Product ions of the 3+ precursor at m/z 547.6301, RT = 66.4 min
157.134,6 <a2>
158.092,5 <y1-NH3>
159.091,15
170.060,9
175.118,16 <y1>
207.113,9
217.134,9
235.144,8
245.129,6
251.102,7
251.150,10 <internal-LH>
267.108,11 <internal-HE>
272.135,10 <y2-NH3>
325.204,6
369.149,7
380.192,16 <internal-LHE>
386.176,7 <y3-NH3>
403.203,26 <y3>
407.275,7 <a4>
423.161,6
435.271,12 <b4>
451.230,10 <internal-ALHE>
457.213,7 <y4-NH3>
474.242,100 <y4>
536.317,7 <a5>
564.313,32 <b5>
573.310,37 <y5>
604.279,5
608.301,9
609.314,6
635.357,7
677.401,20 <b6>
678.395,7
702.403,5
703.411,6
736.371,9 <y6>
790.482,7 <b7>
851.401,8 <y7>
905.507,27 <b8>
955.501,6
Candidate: LALHELLDYVANNR (confidence 99%)
Mods: none
Molecular formula: C73H117N21O22
Theoretical neutral mass: 1639.8682 Da
Explained intensity: 75%
Cleavages seen: 9 of 13
Protein match: Serine/threonine-protein phosphatase 2A 56 kDa regulatory subunit (MMYC01_207855, A0A175VS68)
Protein positions: 217-230
Protein's organism: Madurella mycetomatis
Order not fixed by the main ion series: L1-H4

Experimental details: Material from Madurella mycetomatis was analysed. Sample conditions: strain: MM55; material: mycelia; treatment: iron limitation; time: 7 days; medium: iron-deplete yeast nitrogen base with glucose and glutamine, pH 6.5; extract: SDS lysate, FASP tryptic digest. Proteins were cut into peptides with trypsin. Acquired on Q Exactive with HCD.